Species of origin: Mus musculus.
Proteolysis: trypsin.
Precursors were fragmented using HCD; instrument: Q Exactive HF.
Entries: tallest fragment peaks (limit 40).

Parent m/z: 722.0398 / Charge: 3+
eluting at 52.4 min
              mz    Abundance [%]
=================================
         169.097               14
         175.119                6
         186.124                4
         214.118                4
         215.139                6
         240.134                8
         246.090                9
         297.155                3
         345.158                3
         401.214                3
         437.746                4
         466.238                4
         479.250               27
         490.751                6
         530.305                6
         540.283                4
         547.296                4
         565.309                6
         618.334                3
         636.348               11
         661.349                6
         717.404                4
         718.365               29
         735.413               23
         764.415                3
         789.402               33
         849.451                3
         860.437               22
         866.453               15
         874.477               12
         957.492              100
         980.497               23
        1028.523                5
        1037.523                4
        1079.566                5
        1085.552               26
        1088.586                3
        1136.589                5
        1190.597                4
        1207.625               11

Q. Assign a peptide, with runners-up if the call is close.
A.
* GGLHTVAVMNVGAPAAGMNAAVR: 99%

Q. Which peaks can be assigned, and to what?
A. {"y10": 957.492, "y8": 789.402, "y7": 718.365, "y10²⁺": 479.250, "y12": 1085.552, "b8": 735.413, "b10": 980.497, "y9": 860.437, "b9": 866.453, "internal-AP": 169.097, "b13": 1207.625, "b7": 636.348, "internal-MN": 246.090, "internal-APA": 240.134, "y5": 530.305, "y1": 175.119, "b10²⁺": 490.751, "y6": 661.349, "b6": 565.309, "b11": 1079.566, "y11": 1028.523, "b12": 1136.589, "b5": 466.238, "internal-NV": 214.118, "b6-H2O": 547.296, "internal-NV-CO": 186.124, "b8-H2O": 717.404, "b13-NH3": 1190.597, "b11²⁺": 540.283, "b7-H2O": 618.334, "internal-VMN": 345.158, "internal-GAPA": 297.155}

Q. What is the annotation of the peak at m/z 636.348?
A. The identity of the m/z 636.348 peak is b7: the first 7 residues (GGLHTVA), charge 1+.

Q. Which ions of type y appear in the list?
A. y1, y5, y6, y7, y8, y9, y10, y11 and y12.

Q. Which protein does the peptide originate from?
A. ATP-dependent 6-phosphofructokinase, muscle type (Pfkm, P47857), residues 398 to 420.